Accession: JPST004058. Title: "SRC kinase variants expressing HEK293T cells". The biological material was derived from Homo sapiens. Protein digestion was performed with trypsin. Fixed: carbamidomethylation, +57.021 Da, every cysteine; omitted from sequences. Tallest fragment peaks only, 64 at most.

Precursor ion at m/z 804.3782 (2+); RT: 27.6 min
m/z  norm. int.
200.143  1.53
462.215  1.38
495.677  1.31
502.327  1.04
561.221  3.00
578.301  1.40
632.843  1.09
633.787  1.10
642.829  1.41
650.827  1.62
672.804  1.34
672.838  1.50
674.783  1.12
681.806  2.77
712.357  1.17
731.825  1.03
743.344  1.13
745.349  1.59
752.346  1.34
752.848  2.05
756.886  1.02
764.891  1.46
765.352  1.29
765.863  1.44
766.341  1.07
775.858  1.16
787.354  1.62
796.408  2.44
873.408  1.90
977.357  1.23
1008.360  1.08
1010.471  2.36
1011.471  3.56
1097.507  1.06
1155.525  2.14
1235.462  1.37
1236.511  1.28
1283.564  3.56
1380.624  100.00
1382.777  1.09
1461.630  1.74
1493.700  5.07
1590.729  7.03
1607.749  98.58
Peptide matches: {"NIPEGSHQY(ph)ELLK": "99%"}
Modified residues: phosphorylation on Y9
Chemical formula: C68H107N18O25P
Monoisotopic mass: 1606.7392 Da
Bond coverage: 11 of 12
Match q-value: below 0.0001
Neutral mass: 1606.742 Da
Order taken from the database: E4-G5
Peak assignments:
| m/z | ion |
|---|---|
| 502.33 | y4 |
| 745.35 | y5 |
| 873.41 | y6 |
| 1010.47 | y7 |
| 1097.51 | y8 |
| 1283.56 | y10 |
| 1380.62 | y11 |
| 1493.70 | y12 |
| 1235.46 | b10 |
| 674.78 | b11++ |
| 1461.63 | b12 |
| 681.81 | y11-H2O++ |
| 200.14 | a2 |
| 1607.75 | prec |